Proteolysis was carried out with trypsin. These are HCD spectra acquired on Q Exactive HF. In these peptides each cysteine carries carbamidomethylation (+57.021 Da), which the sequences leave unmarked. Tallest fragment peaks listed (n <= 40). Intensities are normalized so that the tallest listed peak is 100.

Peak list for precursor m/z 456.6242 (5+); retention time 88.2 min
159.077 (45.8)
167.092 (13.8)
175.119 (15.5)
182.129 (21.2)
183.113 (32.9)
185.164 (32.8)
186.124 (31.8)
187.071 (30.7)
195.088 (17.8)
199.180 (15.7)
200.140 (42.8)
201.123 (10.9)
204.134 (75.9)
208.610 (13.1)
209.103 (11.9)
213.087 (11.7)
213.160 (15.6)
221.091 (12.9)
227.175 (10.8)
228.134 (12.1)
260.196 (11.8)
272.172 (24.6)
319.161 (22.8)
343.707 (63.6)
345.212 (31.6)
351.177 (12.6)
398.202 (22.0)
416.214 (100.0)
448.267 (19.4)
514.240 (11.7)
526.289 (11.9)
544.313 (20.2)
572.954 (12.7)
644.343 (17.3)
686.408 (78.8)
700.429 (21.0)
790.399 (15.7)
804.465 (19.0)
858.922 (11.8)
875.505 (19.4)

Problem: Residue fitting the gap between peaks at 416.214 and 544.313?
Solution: gap=128.099; residue=lysine (K); residue mass=128.095

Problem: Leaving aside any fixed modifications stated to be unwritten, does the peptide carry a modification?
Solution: No modification to report.

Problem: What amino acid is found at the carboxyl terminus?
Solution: K, that is, lysine.

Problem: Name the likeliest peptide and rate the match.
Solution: YGENVHYEAFGHAFIKPDGK (99%)

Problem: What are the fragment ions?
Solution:
204.134 y2 +GK
319.161 y3 +D
416.214 y4 +P
208.610 y4++
544.313 y5 +K
804.465 y7 +FI
875.505 y8 +A
644.343 y12++
790.399 y14++ +YE
858.922 y15++ +H
572.954 y15+++
221.091 b2 +YG
186.124 y2-H2O
398.202 y4-H2O
351.177 internal NVH
514.240 internal NVHY

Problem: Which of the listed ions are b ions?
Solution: b2.

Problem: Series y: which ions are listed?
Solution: y2, y3, y4, y5, y7, y8, y12, y14 and y15.

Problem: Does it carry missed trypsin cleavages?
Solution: There are none.